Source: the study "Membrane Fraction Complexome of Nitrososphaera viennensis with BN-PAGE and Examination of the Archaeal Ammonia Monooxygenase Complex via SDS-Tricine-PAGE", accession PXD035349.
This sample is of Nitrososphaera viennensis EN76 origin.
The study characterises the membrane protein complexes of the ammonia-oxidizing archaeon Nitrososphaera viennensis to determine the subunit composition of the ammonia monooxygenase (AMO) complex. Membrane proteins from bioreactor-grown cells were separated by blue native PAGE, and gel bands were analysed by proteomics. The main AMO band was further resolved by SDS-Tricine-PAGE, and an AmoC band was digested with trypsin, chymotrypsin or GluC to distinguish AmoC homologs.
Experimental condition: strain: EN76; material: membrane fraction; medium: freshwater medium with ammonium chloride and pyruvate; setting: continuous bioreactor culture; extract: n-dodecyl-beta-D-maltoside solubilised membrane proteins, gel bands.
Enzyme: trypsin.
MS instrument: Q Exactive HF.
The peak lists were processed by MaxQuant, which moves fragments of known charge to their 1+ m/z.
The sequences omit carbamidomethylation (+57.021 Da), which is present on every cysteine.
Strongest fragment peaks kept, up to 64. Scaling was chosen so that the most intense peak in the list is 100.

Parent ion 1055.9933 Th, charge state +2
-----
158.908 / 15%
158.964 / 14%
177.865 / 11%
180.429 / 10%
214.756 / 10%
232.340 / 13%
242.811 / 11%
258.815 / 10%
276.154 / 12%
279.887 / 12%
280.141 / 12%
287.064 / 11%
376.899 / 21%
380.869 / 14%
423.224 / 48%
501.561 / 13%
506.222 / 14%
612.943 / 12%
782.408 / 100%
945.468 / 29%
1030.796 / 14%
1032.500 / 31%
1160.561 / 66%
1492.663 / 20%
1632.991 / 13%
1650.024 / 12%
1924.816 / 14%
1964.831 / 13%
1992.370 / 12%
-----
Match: VFDSGIM(+15.99)NAGASYPYVFEK
Estimated probability: 0.90
Alternative assignments: n/a
Chemical formula: C97H139N21O30S
Monoisotopic mass: 2109.9717 Da
Precursor mass error: +0.1 ppm
Intensity explained: 55%
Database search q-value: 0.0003
Organism: Nitrososphaera viennensis
Precursor neutral mass: 2109.972 Da
Residues the ladder does not order: V1-G5, M7-A9, G10-A11, P14-V16, E18-K19
Fragment annotation: y2+ = 276.154 | y3+ = 423.224 | y6+ = 782.408 | y7+ = 945.468 | y8+ = 1032.500 | y10+ = 1160.561 | y13+ = 1492.663 | b5+ = 506.222